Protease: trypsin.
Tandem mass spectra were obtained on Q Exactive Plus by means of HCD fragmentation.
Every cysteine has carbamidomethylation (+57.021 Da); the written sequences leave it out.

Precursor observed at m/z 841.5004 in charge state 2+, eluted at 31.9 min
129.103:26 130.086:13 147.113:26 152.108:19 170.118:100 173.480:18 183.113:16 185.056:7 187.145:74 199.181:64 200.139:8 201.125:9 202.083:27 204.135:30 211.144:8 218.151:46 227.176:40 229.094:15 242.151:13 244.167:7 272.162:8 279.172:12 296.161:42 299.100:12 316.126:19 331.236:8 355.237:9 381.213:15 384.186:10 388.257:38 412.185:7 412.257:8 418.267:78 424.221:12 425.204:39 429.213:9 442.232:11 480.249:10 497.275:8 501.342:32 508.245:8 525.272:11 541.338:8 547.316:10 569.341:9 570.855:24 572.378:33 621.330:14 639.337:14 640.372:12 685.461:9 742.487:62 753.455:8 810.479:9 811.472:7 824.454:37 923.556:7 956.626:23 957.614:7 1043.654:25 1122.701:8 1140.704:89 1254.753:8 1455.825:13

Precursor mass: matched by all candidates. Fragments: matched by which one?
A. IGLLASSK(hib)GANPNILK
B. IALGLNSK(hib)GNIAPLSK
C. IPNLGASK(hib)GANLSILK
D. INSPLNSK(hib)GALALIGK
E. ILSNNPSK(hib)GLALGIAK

It's E: ILSNNPSK(hib)GLALGIAK. Count of matched b and y ions: 1 for A, 2 for B, 2 for C, 8 for D and 15 for E.

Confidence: 90%
Labelled peaks: 129.103 [y1-H2O], 130.086 [y1-NH3], 147.113 [y1], 199.181 [a2], 200.139 [y2-H2O], 201.125 [y2-NH3], 202.083 [internal-SN], 218.151 [y2], 227.176 [b2], 229.094 [internal-NN], 242.151 [internal-GLA], 244.167 [internal-K(hib)G-CO], 272.162 [internal-K(hib)G], 316.126 [internal-SNN], 331.236 [y3], 355.237 [internal-GLAL], 388.257 [y4], 429.213 [internal-LSNN], 501.342 [y5], 525.272 [b5-NH3], 570.855 [y11++], 572.378 [y6], 640.372 [internal-PSK(hib)GLA], 685.461 [y7], 742.487 [y8], 956.626 [y9], 1043.654 [y10], 1122.701 [y11-H2O], 1140.704 [y11], 1254.753 [y12], 1455.825 [y14]